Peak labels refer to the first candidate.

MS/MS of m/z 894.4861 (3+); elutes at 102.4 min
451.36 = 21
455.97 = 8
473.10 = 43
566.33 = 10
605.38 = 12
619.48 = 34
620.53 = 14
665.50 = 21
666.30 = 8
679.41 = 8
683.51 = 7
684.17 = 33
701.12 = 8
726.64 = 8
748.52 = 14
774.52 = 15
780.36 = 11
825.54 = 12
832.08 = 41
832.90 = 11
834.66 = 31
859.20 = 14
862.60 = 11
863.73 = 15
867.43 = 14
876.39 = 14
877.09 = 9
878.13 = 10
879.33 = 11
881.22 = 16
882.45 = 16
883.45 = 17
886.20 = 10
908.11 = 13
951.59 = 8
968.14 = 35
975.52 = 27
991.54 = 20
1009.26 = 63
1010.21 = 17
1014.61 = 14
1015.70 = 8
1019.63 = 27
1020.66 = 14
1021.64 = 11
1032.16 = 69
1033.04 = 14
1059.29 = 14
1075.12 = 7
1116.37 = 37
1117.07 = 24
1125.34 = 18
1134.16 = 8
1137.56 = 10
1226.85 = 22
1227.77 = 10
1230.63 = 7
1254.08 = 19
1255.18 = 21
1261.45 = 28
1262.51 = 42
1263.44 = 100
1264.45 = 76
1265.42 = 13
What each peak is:
y(1) 451.36
y(2) 566.33
y(3) 665.50
y(4) 780.36
y(5) 867.43
y(6) 1014.61
y(8) 1230.63
y(9)++ 832.08
y(14)++ 1125.34
b(6) 1019.63
b(7)++ 726.64
b(9)++ 834.66
b(10)++ 908.11
b(11)++ 951.59
b(12)++ 1009.26
b(14)++ 1116.37
b(9)-H2O++ 825.54
a(4) 748.52
y(3) 13C 666.30
y(6) 13C 1015.70
b(6) 13C 1020.66
Peptide: (+304.21)-QTELQDK(+304.21)SEFSDVDK(+304.21) (firm)
Mods: a TMTpro tag on the N-terminus, a TMTpro tag on K7 and a TMTpro tag on K15
Molecular formula: C98[13C]21H192N22[15N]6O40
Mass error: -0.5 ppm
Share of listed intensity explained: 30%
Backbone bonds with an ion: 9 of 14
Source protein: Centriole and centriolar satellite protein OFD1 (OFD1, O75665)
Residues: 801-815
Organism: Homo sapiens
Measured neutral mass: 2680.436 Da

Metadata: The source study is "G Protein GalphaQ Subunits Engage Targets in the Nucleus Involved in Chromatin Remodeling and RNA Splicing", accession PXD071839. Species sampled: Homo sapiens. Proximity labeling screen to identify signaling partners of the G protein alpha subunit Galphaq in HEK293A cells using TurboID fused to wild-type or constitutively active (Q209L) Galphaq, with a plasma membrane-targeted TurboID-CaaX as a non-specific control, each in triplicate. Biotinylated proteins were captured by streptavidin and quantified by TMT10plex multiplexed LC-MS/MS. Cleaved with trypsin. Instrument: Orbitrap Fusion (fragmentation by CID). Expect fragment mass errors of up to 0.5 m/z.